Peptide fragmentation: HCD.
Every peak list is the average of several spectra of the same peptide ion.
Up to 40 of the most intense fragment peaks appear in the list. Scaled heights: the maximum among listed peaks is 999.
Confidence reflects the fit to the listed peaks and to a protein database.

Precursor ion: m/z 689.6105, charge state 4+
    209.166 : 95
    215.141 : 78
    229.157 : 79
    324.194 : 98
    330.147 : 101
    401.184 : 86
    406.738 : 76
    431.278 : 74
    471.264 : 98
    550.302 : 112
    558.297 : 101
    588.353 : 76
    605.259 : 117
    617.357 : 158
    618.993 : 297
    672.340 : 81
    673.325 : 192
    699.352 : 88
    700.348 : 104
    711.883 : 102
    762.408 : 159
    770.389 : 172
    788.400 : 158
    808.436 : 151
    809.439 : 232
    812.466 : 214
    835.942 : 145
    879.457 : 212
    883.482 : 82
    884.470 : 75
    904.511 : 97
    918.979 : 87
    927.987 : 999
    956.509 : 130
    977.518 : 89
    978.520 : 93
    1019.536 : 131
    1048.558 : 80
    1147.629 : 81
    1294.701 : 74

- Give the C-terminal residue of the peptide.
  R, arginine.

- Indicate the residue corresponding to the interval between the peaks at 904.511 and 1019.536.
  The gap is 115.025, which matches aspartate (D), residue mass 115.027.

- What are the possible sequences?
  QAFAELGALPSFTGAFKDSTVWAGKR [99%]

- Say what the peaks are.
  m/z 431.278: y4
m/z 617.357: y5
m/z 904.511: y8
m/z 1019.536: y9
m/z 1147.629: y10
m/z 1294.701: y11
m/z 711.883: y13++
m/z 762.408: y14++
m/z 835.942: y15++
m/z 879.457: y16++
m/z 927.987: y17++
m/z 618.993: y17+++
m/z 1048.558: y20++
m/z 788.400: b8
m/z 918.979: y17-H2O++
m/z 330.147: b3-NH3
m/z 401.184: b4-NH3
m/z 770.389: b8-H2O
m/z 883.482: b9-H2O

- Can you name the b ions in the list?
  b8.

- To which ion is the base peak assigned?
  For m/z 927.987, the assignment is y17++: the last 17 residues (PSFTGAFKDSTVWAGKR), charge 2+.